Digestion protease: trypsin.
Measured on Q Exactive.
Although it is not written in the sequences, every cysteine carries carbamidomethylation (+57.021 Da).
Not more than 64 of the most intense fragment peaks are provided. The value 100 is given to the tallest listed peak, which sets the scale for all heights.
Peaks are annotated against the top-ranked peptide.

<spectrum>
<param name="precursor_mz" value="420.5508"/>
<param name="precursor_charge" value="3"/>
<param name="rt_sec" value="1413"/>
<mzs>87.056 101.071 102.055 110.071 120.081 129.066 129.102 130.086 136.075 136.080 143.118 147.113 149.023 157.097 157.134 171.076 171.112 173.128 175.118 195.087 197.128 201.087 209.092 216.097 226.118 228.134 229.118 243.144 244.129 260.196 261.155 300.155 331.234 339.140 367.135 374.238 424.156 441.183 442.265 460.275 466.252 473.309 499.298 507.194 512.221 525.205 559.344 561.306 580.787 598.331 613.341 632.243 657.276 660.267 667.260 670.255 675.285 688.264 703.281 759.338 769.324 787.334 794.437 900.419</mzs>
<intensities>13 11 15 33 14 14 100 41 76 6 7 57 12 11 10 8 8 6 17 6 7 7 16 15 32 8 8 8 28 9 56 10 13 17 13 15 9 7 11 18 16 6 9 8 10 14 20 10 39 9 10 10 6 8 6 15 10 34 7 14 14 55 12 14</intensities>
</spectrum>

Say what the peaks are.
147.11: y1 +K, 261.16: y2 +N, 374.24: y3 +I, 473.31: y4 +V, 794.44: y7 +GTY, 466.25: y8^2 +H, 580.79: y11^2 +GGD, 157.10: b2 +VG, 787.33: b8, 130.09: y1-17, 243.14: y2-18, 244.13: y2-17, 769.32: b8-18, 129.10: a2, 759.34: a8, 195.09: internal HG, 228.13: internal IN, 367.14: internal GGDH, 87.06: N immonium, 110.07: H immonium, 136.08: Y immonium

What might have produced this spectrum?
VGGDHGTYVINK (prob. 0.99)
Likely interfering peptide: ERCEGAVEALK (3+, m/z 421.21): 260.20: y2, 331.23: y3, 460.28: y4, 559.34: y5, 632.24: b5, 703.28: b6